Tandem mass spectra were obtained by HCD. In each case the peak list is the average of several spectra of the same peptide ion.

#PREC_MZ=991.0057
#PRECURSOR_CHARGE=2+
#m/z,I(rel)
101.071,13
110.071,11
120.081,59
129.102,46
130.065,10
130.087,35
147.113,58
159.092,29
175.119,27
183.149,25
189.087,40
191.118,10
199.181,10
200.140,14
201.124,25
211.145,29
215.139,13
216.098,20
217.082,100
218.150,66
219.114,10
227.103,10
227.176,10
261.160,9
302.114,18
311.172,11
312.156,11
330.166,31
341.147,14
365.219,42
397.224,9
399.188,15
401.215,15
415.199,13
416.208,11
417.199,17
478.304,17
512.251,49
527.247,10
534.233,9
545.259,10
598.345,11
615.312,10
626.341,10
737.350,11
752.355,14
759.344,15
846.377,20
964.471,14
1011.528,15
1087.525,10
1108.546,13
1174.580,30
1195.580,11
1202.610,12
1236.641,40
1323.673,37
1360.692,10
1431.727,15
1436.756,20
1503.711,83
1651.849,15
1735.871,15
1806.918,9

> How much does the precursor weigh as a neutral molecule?
1979.997 Da, from (m/z − 1.00728) × 2.

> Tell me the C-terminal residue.
Lysine, K.

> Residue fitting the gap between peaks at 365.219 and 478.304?
The spacing comes out at 113.085. That corresponds to leucine or isoleucine (L/I), residue mass 113.084.

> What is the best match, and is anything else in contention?
1) SELSQLSPQPLWDIFAK with a sodium ion in place of a proton (+21.982 Da) (unlocalised) | high, 99%

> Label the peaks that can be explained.
217.082 is b(2), 1503.711 is b(13), 218.150 is y(2), 120.081 is imm F, 147.113 is y(1), 129.102 is y(1)-H2O, 365.219 is y(3), 1236.641 is y(10), 189.087 is a(2), 1323.673 is y(11), 130.087 is y(1)-NH3, 330.166 is b(3), 159.092 is imm W, 211.145 is PL internal, 183.149 is PL-CO internal, 201.124 is y(2)-NH3, 1436.756 is y(12), 216.098 is SQ internal, 478.304 is y(4), 417.199 is b(4), 759.344 is PQPLWD(na) internal, 399.188 is b(4)-H2O, 1651.849 is y(14), 1011.528 is y(8), 200.140 is y(2)-H2O, 101.071 is imm Q, 416.208 is SQLS internal, 312.156 is b(3)-H2O, 191.118 is FA-CO internal, 219.114 is FA internal, 527.247 is b(5)-H2O, 615.312 is y(5), 545.259 is b(5), 261.160 is IF internal, 534.233 is PLWD(na) internal, 397.224 is PLW internal

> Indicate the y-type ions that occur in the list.
y1, y2, y3, y4, y5, y8, y10, y11, y12 and y14.